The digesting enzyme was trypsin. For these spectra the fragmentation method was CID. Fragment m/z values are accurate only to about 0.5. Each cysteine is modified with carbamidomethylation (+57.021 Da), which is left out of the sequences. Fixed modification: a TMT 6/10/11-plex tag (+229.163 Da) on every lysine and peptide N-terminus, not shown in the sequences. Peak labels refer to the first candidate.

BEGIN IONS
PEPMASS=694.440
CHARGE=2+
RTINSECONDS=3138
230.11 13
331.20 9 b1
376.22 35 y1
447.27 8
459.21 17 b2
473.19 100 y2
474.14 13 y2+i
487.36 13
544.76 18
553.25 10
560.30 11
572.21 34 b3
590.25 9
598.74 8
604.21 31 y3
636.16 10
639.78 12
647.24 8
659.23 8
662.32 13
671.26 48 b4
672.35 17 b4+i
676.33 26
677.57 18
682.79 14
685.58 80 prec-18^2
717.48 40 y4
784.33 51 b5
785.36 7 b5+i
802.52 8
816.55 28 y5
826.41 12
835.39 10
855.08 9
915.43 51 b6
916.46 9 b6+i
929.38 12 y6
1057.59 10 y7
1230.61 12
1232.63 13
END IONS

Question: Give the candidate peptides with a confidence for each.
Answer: TQLVLMPK (0.99)

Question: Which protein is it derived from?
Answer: Scavenger receptor class B member 1 (SCARB1, Q8WTV0), residues 432 to 439.

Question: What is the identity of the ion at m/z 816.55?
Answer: Ion: y5. m/z: 816.55. Corresponds to the last 5 residues (VLMPK), charge 1+.